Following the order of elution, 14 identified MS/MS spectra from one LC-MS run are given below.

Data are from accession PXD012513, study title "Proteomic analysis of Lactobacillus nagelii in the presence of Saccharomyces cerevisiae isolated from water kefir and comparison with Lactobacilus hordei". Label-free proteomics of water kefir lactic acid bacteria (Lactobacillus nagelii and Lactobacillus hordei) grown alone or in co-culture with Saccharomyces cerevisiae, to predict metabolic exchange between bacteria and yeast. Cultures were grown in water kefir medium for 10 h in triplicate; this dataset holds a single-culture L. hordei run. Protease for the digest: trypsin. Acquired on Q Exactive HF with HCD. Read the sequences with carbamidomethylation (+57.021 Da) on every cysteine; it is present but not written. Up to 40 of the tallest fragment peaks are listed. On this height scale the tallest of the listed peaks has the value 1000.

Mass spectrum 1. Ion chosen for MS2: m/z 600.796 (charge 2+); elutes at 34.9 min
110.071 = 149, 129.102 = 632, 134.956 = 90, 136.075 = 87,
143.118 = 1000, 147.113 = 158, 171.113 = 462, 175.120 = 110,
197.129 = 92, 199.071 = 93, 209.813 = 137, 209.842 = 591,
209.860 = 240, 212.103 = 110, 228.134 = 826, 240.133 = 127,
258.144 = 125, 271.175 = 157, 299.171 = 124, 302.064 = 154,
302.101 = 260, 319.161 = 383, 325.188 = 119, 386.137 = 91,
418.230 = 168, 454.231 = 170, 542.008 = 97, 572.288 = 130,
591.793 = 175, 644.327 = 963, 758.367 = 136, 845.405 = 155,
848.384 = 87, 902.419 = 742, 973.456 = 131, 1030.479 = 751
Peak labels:
143.12,a2
644.33,y6
228.13,b3
1030.48,y11
902.42,y9
129.10,y1-H2O
171.11,b2
319.16,y3
591.79,precursor-H2O^2
418.23,y4
147.11,y1
271.18,a4
845.41,y8
758.37,y7
973.46,y10
572.29,y12^2
299.17,b4
212.10,int(NP)
Potential peptides:
#1 GLGAGSNPEVGDK: confident
Bonds covered: 10 of 12
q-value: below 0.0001

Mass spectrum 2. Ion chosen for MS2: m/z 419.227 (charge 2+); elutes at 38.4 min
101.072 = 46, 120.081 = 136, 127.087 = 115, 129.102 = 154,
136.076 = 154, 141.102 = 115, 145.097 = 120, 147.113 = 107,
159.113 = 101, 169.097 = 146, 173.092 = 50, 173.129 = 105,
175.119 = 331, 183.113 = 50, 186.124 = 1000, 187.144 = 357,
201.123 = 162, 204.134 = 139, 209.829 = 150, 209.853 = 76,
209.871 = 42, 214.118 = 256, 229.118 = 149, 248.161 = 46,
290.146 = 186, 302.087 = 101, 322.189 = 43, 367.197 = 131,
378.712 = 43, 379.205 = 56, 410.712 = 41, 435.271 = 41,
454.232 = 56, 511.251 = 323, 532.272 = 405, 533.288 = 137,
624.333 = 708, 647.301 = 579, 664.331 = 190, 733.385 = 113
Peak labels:
186.12,a2
624.33,y6
511.25,y5
214.12,b2
129.10,y1-H2O
136.08,Y immonium
204.13,y2
367.20,y3
147.11,y1
454.23,y4
410.71,precursor-NH3^2
Potential peptides:
#1 NVIGSYGK: confident
Bonds covered: 6 of 7
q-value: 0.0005

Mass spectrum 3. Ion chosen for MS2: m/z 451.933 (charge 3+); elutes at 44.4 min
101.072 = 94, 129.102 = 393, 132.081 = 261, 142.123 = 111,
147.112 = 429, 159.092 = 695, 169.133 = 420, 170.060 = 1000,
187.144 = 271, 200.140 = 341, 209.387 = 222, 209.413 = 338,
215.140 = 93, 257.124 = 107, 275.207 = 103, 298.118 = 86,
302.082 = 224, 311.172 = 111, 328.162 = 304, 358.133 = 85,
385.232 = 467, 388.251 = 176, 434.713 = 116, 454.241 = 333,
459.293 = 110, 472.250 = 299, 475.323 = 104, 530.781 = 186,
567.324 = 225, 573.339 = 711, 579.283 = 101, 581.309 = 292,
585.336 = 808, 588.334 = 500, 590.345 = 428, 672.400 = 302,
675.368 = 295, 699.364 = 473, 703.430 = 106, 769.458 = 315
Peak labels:
585.34,b6
573.34,y6
385.23,y8^2
147.11,y1
129.10,y1-H2O
454.24,b5-H2O
769.46,y8
328.16,int(NAAA)
672.40,y7
472.25,b5
567.32,b6-H2O
388.25,y4
311.17,int(PVN)
459.29,y5
257.12,int(NAA)
Potential peptides:
#1 KNAGTLPVNAAAVK: confident
Bonds covered: 7 of 13
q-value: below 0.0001

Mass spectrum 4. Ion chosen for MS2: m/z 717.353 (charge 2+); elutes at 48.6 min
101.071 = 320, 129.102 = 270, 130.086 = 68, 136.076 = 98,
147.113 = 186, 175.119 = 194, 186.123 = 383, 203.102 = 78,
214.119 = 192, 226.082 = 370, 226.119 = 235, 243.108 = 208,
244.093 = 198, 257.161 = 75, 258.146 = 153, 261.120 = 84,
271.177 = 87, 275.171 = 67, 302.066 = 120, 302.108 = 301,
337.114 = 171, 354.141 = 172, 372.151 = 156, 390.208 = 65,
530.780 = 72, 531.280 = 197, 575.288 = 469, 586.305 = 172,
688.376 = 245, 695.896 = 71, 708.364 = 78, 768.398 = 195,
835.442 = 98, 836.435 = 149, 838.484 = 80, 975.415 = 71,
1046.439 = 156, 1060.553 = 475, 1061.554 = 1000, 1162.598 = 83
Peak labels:
101.07,Q immonium
129.10,y1-H2O
147.11,y1
1046.44,b9
258.15,y2-NH3
136.08,Y immonium
838.48,y7
203.10,b2
257.16,y2-H2O
975.42,b8
130.09,y1-NH3
275.17,y2
Potential peptides:
#1 TTDDYHELAIQK: fairly confident
Bonds covered: 6 of 11
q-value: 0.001
Probable second peptide in the scan: ENQPQFLGQSQR/2 at m/z 716.35, with y1 175.12, b2 244.09, b3 372.15, y3 390.21, y5 575.29, y6 688.38, y7 835.44, y9 1060.55

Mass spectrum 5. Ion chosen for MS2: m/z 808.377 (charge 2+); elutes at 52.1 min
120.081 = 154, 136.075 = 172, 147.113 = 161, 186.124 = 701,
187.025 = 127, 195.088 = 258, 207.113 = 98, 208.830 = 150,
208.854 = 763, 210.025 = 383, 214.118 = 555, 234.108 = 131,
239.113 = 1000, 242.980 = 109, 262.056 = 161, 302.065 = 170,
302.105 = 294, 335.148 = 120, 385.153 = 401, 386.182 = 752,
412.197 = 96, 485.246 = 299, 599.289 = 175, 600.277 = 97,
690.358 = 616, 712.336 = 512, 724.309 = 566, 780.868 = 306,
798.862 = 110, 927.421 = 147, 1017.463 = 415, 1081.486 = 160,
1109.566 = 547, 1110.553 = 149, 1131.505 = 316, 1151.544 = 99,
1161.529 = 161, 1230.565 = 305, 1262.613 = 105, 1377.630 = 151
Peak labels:
239.11,b2
386.18,b3
690.36,y6
1017.46,y9
1131.51,y10
1230.57,y11
485.25,b4
599.29,b5
147.11,y1
120.08,F immonium
1377.63,y12
Potential peptides:
#1 THFVNPDDPNNFAK: fairly confident
Bonds covered: 6 of 13
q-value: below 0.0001

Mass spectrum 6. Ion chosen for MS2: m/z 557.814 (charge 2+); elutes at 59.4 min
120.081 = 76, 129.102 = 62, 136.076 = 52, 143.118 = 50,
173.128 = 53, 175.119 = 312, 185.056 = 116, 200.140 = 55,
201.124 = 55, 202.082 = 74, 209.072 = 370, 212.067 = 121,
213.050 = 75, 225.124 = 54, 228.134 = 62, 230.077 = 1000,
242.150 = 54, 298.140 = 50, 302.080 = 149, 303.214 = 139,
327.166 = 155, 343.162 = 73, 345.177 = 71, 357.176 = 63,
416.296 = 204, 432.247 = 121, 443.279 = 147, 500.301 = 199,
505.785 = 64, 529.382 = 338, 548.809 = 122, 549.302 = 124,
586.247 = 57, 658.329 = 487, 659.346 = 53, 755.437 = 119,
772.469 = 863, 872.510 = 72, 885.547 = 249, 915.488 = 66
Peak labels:
230.08,b2
772.47,y6
529.38,y4
175.12,y1
885.55,y7
416.30,y3
500.30,y8^2
443.28,y7^2
303.21,y2
549.30,precursor-NH3^2
548.81,precursor-H2O^2
212.07,b2-H2O
755.44,y6-NH3
213.05,b2-NH3
202.08,a2
343.16,b3
357.18,int(LNE)
228.13,int(NL)
586.25,b5
200.14,int(NL-CO)
Potential peptides:
#1 DNLNEILKR: confident
Bonds covered: 7 of 8
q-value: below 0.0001

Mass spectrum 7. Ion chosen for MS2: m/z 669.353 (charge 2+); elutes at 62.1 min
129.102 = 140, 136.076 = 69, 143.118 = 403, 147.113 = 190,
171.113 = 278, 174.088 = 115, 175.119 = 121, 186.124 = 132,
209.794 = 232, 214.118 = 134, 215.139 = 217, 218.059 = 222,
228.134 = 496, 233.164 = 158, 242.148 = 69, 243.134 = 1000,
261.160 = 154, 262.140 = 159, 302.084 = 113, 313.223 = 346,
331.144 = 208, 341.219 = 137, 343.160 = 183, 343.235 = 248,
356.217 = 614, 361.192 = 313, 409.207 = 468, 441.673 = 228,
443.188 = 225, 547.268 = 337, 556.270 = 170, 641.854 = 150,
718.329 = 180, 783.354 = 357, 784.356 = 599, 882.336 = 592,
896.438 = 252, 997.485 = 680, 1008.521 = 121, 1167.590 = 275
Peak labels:
997.49,y8
228.13,b3
143.12,a2
783.35,y6
313.22,a4
171.11,b2
1167.59,y10
896.44,y7
147.11,y1
129.10,y1-H2O
341.22,b4
242.15,int(AGI)
136.08,Y immonium
Potential peptides:
#1 VAGITLSEEQYK: confident
Bonds covered: 6 of 11
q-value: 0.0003

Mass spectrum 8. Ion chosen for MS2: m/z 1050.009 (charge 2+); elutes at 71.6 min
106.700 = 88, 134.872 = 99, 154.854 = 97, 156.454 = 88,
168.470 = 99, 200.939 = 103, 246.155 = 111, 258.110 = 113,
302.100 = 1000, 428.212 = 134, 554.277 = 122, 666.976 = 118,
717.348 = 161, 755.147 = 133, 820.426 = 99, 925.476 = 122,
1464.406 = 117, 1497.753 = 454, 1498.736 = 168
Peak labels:
1497.75,y13
717.35,y6
428.21,b4
554.28,y5
246.16,y2
Potential peptides:
#1 AVQESSPEELAQLYGNHAR: fairly confident
Bonds covered: 5 of 18
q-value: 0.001

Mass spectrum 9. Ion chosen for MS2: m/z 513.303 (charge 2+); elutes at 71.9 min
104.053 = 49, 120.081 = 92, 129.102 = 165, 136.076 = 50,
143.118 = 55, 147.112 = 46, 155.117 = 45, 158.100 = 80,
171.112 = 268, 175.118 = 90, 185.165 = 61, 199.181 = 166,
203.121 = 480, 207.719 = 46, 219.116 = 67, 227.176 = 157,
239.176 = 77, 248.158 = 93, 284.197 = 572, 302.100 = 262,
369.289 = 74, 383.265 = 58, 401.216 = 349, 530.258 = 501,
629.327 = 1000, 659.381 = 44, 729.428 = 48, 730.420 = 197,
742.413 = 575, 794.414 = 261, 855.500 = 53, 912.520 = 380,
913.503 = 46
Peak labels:
629.33,y5
742.41,y6
284.20,b3
530.26,y4
912.52,y8
401.22,y3
171.11,b2
199.18,int(LL-CO)
227.18,int(LL)
175.12,y1
383.27,int(GLLV)
143.12,a2
855.50,y7
Potential peptides:
#1 IGLLVEPER: confident
Bonds covered: 7 of 8
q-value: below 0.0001

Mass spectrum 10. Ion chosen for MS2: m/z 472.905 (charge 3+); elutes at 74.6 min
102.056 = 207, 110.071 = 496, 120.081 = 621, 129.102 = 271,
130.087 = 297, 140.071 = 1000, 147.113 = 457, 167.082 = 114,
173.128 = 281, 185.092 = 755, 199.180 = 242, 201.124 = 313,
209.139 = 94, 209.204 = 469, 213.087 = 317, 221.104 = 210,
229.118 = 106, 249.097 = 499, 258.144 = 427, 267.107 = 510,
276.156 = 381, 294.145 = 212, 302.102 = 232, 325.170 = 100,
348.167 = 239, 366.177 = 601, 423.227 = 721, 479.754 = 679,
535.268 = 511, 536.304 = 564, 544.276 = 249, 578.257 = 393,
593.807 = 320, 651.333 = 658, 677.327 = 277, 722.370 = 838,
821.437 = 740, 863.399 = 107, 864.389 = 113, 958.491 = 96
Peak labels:
722.37,y6
821.44,y7
423.23,y3
479.75,y8^2
651.33,y5
120.08,F immonium
366.18,int(VEH)
536.30,y4
535.27,y9-H2O^2
267.11,int(EH)
249.10,int(EH-H2O)
110.07,H immonium
147.11,y1
258.14,y2-H2O
578.26,b5-H2O
276.16,y2
593.81,y10^2
213.09,b2-H2O
201.12,int(TV)
130.09,y1-NH3
173.13,int(TV-CO)
677.33,b6-H2O
129.10,y1-H2O
544.28,y9^2
348.17,b6^2
102.06,a1
863.40,b8-H2O
229.12,int(VE)
958.49,y8
Potential peptides:
#1 ETVEHVADLFEK: confident
Bonds covered: 10 of 11
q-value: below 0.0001

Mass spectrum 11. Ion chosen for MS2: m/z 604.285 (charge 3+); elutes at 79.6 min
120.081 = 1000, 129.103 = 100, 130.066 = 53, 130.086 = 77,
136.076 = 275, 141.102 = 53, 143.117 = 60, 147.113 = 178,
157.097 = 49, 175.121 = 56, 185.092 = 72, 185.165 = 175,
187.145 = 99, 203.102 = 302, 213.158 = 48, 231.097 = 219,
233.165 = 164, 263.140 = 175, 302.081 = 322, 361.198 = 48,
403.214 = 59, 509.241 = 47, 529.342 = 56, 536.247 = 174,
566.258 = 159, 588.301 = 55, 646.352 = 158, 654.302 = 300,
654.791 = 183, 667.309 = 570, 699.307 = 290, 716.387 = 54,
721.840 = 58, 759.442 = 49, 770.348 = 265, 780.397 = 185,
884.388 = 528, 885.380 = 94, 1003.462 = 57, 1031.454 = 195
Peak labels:
120.08,F immonium
667.31,y6
884.39,b7
203.10,int(TT)
699.31,b5
136.08,Y immonium
770.35,b6
1031.45,b8
780.40,y7
147.11,y1
536.25,b4
566.26,y5
129.10,y1-H2O
130.09,y1-NH3
185.09,int(TT-H2O)
721.84,b12-H2O^2
1003.46,a8
Potential peptides:
#1 RTDYYANFLTTNM[Oxidation]GK: confident
Bonds covered: 8 of 14
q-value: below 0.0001

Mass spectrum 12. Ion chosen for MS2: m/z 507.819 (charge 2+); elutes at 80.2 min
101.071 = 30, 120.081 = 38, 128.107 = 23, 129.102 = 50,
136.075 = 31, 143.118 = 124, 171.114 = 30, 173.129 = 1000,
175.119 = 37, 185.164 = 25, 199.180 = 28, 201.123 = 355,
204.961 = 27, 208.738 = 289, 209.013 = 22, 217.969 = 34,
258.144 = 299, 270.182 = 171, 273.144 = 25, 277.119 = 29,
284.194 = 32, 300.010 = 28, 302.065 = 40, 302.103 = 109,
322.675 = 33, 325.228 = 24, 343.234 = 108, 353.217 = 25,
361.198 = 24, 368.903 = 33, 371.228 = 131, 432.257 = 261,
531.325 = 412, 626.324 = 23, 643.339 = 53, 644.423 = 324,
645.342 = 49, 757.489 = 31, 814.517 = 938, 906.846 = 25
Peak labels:
173.13,a2
814.52,y8
531.33,y5
201.12,b2
258.14,b3
432.26,y4
270.18,int(VGL)
371.23,b4
143.12,int(GL-CO)
343.23,a4
175.12,y1
284.19,int(GLI)
757.49,y7
171.11,int(GL)
353.22,b4-H2O
Potential peptides:
#1 TVGLIVGSLR: confident
Bonds covered: 6 of 9
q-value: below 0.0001

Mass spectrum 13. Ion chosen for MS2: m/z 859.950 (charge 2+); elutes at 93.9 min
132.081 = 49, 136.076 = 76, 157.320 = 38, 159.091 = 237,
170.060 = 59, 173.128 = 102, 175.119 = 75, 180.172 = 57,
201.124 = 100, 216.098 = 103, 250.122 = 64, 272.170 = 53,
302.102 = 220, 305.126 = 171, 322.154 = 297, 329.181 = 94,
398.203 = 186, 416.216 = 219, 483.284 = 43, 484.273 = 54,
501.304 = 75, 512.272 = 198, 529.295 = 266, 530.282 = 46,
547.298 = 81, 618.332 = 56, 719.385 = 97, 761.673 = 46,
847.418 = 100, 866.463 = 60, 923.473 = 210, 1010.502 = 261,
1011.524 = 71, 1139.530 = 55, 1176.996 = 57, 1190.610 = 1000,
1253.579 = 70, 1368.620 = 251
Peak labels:
1190.61,y11
529.30,b5
416.22,b4
512.27,b5-NH3
398.20,b4-H2O
216.10,int(TN)
173.13,a2
201.12,b2
847.42,y8
329.18,int(LTN)
501.30,a5
Potential peptides:
#1 SLTNIPFVTGNAELDK: fairly confident
Bonds covered: 4 of 15
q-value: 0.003

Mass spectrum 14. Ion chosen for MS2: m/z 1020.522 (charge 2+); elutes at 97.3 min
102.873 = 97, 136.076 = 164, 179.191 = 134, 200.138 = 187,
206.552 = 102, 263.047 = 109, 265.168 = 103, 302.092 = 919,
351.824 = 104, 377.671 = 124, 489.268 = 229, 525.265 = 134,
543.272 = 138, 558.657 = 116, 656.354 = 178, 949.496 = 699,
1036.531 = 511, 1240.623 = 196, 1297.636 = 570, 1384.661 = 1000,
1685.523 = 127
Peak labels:
1384.66,y13
949.50,y8
1297.64,y12
1036.53,y9
489.27,y4
1240.62,y11
656.35,b7
136.08,Y immonium
543.27,b6
525.27,b6-H2O
Potential peptides:
#1 VGLGTDISGGFSPSLYDNIK: fairly confident
Bonds covered: 7 of 19
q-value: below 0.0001